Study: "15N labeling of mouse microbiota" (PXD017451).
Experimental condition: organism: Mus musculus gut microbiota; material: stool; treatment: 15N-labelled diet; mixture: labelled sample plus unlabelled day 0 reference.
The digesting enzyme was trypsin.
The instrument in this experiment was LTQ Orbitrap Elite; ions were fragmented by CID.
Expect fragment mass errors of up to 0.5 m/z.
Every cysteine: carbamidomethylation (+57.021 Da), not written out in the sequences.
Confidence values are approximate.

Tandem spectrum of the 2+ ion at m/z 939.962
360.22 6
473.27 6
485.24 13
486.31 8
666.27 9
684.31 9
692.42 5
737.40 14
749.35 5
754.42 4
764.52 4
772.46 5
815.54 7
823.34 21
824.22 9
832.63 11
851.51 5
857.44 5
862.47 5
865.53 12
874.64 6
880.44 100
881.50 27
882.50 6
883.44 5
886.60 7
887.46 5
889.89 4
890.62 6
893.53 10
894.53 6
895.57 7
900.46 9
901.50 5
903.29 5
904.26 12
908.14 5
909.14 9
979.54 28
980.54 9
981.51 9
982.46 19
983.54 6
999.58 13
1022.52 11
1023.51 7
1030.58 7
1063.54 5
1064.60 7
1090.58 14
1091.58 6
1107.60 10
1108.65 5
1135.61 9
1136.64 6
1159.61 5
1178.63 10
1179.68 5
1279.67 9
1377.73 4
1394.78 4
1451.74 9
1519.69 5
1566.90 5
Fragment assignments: y7 at 823.34, y8 at 880.44, y9 at 979.54, y10 at 1107.60, y11 at 1178.63, y12 at 1279.67, y14 at 1451.74, y15 at 1566.90, b8 at 772.46, b9 at 900.46, b10 at 999.58, y8-18 at 862.47, y10-17 at 1090.58, b7-17 at 684.31, b8-18 at 754.42, b10-17 at 982.46, b12-18 at 1135.61, y4 or b5 at 485.24, y7 isotope at 824.22, y8 isotope at 881.50, b9 isotope at 901.50, y9 isotope at 980.54, b10-17 isotope at 983.54, y10-17 isotope at 1091.58, y10 isotope at 1108.65, y11 isotope at 1179.68
Call: QAIDGDTAQVGPQISEHL [0.99]
Chemical formula: C79H127N23O30
Explained intensity: 58%
Bonds covered: 8 of 17
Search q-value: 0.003
Measured neutral mass: 1877.909 Da